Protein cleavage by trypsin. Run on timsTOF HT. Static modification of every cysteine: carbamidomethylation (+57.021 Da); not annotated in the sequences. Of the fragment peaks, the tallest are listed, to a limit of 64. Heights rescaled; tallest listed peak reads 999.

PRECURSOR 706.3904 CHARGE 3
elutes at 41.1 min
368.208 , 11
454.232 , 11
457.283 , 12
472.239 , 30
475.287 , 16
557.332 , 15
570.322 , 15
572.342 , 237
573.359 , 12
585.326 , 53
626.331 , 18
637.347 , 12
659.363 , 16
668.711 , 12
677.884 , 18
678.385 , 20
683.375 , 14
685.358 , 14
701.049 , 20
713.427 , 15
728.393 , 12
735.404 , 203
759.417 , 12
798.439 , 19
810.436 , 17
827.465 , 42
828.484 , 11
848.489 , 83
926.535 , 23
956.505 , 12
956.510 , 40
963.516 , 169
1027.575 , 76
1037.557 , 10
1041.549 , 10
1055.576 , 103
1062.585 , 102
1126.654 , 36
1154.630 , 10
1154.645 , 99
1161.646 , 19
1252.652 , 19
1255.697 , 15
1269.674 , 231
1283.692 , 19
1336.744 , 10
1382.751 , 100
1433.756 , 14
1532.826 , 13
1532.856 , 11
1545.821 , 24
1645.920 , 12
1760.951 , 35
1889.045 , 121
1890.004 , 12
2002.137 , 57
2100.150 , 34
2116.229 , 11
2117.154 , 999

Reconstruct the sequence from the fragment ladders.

The precursor, m/z 706.3904 with charge state 3+, has neutral mass 2116.149 Da.

y series, C-terminal end first, starting from the mass of water plus a proton (19.018):
y 475.287: +456.269 = residues left unassigned
y 572.342: +97.055 = P
y 735.404: +163.062 = Y
y 848.489: +113.085 = L/I
y 963.516: +115.027 = D
y 1062.585: +99.069 = V
y 1161.646: +99.061 = V
y 1532.826: +371.180 = residues left unassigned
y 1645.920: +113.094 = L/I
y 1760.951: +115.031 = D
y 1889.045: +128.094 = K
y 2002.137: +113.092 = L/I
Last y ion to MH+: 115.02 = D

Beginning at a proton (1.007), read the b ions from the N-terminus:
b 472.239: +471.232 = residues left unassigned
b 585.326: +113.087 = L/I
b 713.427: +128.101 = K
b 827.465: +114.038 = N
b 956.505: +129.040 = E
b 1055.576: +99.071 = V
b 1154.645: +99.069 = V
b 1269.674: +115.029 = D
b 1382.751: +113.077 = L/I
b 1545.821: +163.070 = Y

Reading, N- to C-terminus: DLKDLKNEVVDLYP[456.269 Da] (unresolved stretches are given as masses). Any L could be I.

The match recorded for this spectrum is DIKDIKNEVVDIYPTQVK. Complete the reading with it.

TQVK accounts for the 456.269 gap (calc. 456.270).
Total: 2116.142 Da calculated, 2116.149 Da from the precursor.

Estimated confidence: 0.99
Annotated peaks: 2117.154: prec; 572.342: y5; 1269.674: b11; 735.404: y6; 963.516: y8; 1889.045: y16; 1055.576: b9; 1062.585: y9; 1382.751: b12; 1154.645: b10; 848.489: y7; 1027.575: a9; 2002.137: y17; 585.326: b5; 827.465: b7; 1126.654: a10; 1760.951: y15; 472.239: b4; 1545.821: b13; 1252.652: b11-NH3; 1161.646: y10; 626.331: b11-H2O²⁺; 810.436: b7-NH3; 475.287: y4; 557.332: a5; 713.427: b6; 683.375: b12-NH3²⁺; 1532.826: y13; 956.505: b8; 1645.920: y14; 457.283: y4-H2O; 454.232: b4-H2O; 368.208: y6²⁺; 1037.557: b9-H2O